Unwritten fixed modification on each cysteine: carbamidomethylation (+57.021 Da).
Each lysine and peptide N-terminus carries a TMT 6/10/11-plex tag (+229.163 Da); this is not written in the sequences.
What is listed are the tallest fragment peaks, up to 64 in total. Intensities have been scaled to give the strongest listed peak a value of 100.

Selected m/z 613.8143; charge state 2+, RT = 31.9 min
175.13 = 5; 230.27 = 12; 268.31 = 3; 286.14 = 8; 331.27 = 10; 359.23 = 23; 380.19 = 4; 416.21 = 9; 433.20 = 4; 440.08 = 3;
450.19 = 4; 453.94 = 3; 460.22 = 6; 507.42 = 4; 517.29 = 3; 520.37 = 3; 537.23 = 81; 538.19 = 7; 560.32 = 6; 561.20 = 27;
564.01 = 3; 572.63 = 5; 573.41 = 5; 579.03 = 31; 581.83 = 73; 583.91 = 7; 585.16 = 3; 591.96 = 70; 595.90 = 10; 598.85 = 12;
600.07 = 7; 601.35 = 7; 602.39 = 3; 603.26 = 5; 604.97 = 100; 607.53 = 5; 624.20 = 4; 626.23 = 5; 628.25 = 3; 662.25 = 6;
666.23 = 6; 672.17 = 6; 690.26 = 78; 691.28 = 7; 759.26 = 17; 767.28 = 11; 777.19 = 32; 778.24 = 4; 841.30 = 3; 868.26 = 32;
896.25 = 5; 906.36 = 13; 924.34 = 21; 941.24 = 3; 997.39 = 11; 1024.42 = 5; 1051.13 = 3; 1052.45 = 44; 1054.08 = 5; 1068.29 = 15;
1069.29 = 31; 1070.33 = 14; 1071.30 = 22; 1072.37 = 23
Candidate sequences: {"ETTESFQR": "secure"}
Molecular formula: C49[13C]4H84N13[15N]O19
Theoretical neutral mass: 1225.6142 Da
Error: -0.1 ppm
Matched intensity: 56%
Bonds covered: 7 of 7
Source protein: Di-N-acetylchitobiase (Ctbs, Q8R242)
Taxon: Mus musculus
Precursor neutral mass: 1225.614 Da
Stretches of unproven order: none
Ions assigned: 175.13 = y1 +R; 450.19 = y3 +FQ; 537.23 = y4 +S; 666.23 = y5 +E; 767.28 = y6 +T; 868.26 = y7 +T; 359.23 = b1 +E; 460.22 = b2 +T; 561.20 = b3 +T; 690.26 = b4 +E; 777.19 = b5 +S; 924.34 = b6 +F; 1052.45 = b7 +Q; 286.14 = y2-NH3; 433.20 = y3-NH3; 672.17 = b4-H2O; 759.26 = b5-H2O; 906.36 = b6-H2O; 331.27 = a1; 662.25 = a4; 1024.42 = a7; 604.97 = precursor-H2O++; 538.19 = y4 iso1; 691.28 = b4 iso1; 778.24 = b5 iso1

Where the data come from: Taxon: Mus musculus. The digestion used trypsin. Fragmentation used: CID. Expect fragment mass errors of up to 0.5 m/z.